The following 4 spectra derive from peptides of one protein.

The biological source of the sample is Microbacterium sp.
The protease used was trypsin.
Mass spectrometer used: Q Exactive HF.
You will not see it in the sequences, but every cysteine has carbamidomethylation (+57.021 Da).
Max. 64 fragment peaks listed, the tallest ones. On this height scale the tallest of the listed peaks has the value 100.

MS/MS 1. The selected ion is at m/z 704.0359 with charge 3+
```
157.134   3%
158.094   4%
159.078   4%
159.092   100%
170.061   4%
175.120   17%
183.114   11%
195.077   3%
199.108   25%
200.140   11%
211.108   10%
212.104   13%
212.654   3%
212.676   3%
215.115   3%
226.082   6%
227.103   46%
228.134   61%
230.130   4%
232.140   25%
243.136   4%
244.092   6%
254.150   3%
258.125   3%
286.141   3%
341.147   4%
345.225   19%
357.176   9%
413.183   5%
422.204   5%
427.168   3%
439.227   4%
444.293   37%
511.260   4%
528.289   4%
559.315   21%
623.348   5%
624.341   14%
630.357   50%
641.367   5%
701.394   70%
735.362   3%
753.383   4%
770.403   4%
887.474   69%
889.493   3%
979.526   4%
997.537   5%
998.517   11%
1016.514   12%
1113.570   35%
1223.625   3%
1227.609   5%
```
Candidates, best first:
- INLGTAALENPEWAADVIGR - 99%
Identified fragments: 158.094 [y1-NH3], 159.078 [int(GT)], 159.092 [immonium W], 175.120 [y1], 199.108 [int(PE-CO)], 200.140 [a2], 211.108 [b2-NH3], 212.104 [int(NP)], 215.115 [y2-NH3], 226.082 [int(EN-H2O)], 227.103 [int(PE)], 228.134 [b2], 230.130 [int(WA-CO)], 232.140 [y2], 243.136 [int(LE)], 244.092 [int(EN)], 258.125 [int(WA)], 286.141 [int(ADV)], 341.147 [int(ENP)], 345.225 [y3], 357.176 [int(LEN)], 413.183 [int(PEW)], 444.293 [y4], 559.315 [y5], 623.348 [b7-H2O], 624.341 [b7-NH3], 630.357 [y6], 641.367 [b7], 701.394 [y7], 887.474 [y8], 979.526 [b10-H2O], 997.537 [b10], 1016.514 [y9], 1113.570 [y10], 1223.625 [b12], 1227.609 [y11]

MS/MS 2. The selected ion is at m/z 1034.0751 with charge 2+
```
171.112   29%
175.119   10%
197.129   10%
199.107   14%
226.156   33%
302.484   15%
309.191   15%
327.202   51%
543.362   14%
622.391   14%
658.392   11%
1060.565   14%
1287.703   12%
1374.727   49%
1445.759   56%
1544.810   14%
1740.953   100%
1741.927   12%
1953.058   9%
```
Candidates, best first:
- TPKPVVASGGISSLDDIAALR - 99%
Identified fragments: 171.112 [a2], 175.119 [y1], 197.129 [int(PV)], 199.107 [b2], 226.156 [int(PK)], 309.191 [b3-H2O], 327.202 [b3], 543.362 [y5], 622.391 [b6], 658.392 [y6], 1060.565 [y10], 1287.703 [y13], 1374.727 [y14], 1445.759 [y15], 1544.810 [y16], 1740.953 [y18]

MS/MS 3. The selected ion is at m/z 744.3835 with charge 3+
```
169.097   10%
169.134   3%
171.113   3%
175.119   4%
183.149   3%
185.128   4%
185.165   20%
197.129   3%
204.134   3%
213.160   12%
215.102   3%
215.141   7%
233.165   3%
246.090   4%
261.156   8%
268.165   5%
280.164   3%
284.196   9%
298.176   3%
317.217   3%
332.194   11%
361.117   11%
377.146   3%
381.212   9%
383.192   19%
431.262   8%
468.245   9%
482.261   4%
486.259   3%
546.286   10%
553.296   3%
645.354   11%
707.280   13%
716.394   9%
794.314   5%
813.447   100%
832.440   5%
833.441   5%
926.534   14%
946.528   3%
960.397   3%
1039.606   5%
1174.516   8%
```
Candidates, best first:
- MNDFAQSPSLTLLPAVDVAGGK - 99%
Identified fragments: 169.097 [int(PA)], 171.113 [int(AV)], 197.129 [int(LT-H2O)], 204.134 [y2], 215.102 [int(VD)], 215.141 [int(LT)], 246.090 [b2], 261.156 [y3], 268.165 [int(PAV)], 280.164 [int(PSL-H2O)], 298.176 [int(PSL)], 332.194 [y4], 361.117 [b3], 377.146 [int(NDF)], 383.192 [int(PAVD)], 431.262 [y5], 482.261 [int(PAVDV)], 546.286 [y6], 553.296 [int(PAVDVA)], 645.354 [y7], 707.280 [b6], 716.394 [y8], 794.314 [b7], 813.447 [y9], 926.534 [y10], 960.397 [b9-H2O], 1039.606 [y11], 1174.516 [b11-H2O]

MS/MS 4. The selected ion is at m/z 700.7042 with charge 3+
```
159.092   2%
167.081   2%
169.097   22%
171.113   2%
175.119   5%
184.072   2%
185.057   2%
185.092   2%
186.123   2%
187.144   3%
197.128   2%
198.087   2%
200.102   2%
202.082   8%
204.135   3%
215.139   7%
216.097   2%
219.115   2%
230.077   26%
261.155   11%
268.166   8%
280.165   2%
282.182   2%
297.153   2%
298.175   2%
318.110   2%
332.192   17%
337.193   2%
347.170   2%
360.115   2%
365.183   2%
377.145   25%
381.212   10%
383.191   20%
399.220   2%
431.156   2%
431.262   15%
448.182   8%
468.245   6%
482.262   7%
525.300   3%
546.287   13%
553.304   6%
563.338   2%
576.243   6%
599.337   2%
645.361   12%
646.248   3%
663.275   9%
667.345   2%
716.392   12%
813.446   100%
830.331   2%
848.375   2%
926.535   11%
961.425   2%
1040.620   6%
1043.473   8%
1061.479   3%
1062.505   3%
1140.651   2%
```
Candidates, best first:
- NDFAQSPSLTLLPAVDVAGGK - 99%
Identified fragments: 167.081 [int(SP-H2O)], 169.097 [int(PA)], 171.113 [int(AV)], 185.092 [int(SP)], 186.123 [y2-H2O], 187.144 [int(LT-CO)], 197.128 [int(LT-H2O)], 198.087 [int(QS-H2O)], 200.102 [int(AQ)], 202.082 [a2], 204.135 [y2], 215.139 [int(LT)], 216.097 [int(QS)], 219.115 [int(FA)], 230.077 [b2], 261.155 [y3], 268.166 [int(PAV)], 280.165 [int(PSL-H2O)], 282.182 [int(LPA)], 298.175 [int(PSL)], 332.192 [y4], 347.170 [int(FAQ)], 360.115 [b3-NH3], 377.145 [b3], 383.191 [int(PAVD)], 399.220 [int(PSLT)], 431.156 [b4-NH3], 431.262 [y5], 448.182 [b4], 482.262 [int(PAVDV)], 546.287 [y6], 576.243 [b5], 645.361 [y7], 646.248 [b6-NH3], 663.275 [b6], 716.392 [y8], 813.446 [y9], 830.331 [b8-NH3], 926.535 [y10], 1043.473 [b10-H2O], 1061.479 [b10], 1140.651 [y12]

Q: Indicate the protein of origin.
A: 1-(5-phosphoribosyl)-5-[(5-phosphoribosylamino)methylideneamino] imidazole-4-carboxamide isomerase (hisA, A0A4Y4B3E9, Microbacterium maritypicum).

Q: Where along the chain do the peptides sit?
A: MNDFAQSPSLTLLPAVDVAGGK (1-22), NDFAQSPSLTLLPAVDVAGGK (2-22), INLGTAALENPEWAADVIGR (108-127), TPKPVVASGGISSLDDIAALR (196-216).

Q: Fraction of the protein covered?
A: Coverage = 63/248 residues = 25%.